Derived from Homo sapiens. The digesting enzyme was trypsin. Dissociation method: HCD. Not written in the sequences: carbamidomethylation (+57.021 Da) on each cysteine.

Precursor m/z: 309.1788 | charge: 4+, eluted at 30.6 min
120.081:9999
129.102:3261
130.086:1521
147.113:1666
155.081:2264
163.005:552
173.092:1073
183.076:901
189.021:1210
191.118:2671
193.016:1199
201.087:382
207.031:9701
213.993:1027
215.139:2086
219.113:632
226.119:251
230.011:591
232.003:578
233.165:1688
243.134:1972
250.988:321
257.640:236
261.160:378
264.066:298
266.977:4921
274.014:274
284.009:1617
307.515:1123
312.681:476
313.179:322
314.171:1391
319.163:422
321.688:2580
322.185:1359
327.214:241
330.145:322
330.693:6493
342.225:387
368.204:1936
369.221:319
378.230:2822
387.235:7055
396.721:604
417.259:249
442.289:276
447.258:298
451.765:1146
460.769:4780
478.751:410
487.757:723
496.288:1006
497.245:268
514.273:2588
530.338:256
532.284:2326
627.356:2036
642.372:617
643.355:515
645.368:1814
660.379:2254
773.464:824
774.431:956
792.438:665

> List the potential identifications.
1. LEAFLGRKGDK, 99%

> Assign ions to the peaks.
147.113  y1
319.163  y3
447.258  y4
660.379  y6
330.693  y6++
773.464  y7
387.235  y7++
460.769  y8++
307.515  y8+++
496.288  y9++
243.134  b2
314.171  b3
129.102  y1-H2O
130.086  y1-NH3
642.372  y6-H2O
643.355  y6-NH3
321.688  y6-H2O++
378.230  y7-H2O++
451.765  y8-H2O++
215.139  a2
173.092  int EA-CO
183.076  int EA-H2O
191.118  int AF-CO
201.087  int EA
219.113  int AF
233.165  int FL-CO
261.160  int FL
327.214  int LGR
342.225  int GRK
120.081  imm. F

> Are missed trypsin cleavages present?
2 left uncut: after R7 and K8.

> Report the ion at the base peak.
The peak at m/z 120.081 is assigned to imm. F, which represents the immonium ion of phenylalanine.

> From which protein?
Sentrin-specific protease 8 (SENP8, Q96LD8), residues 136 to 146.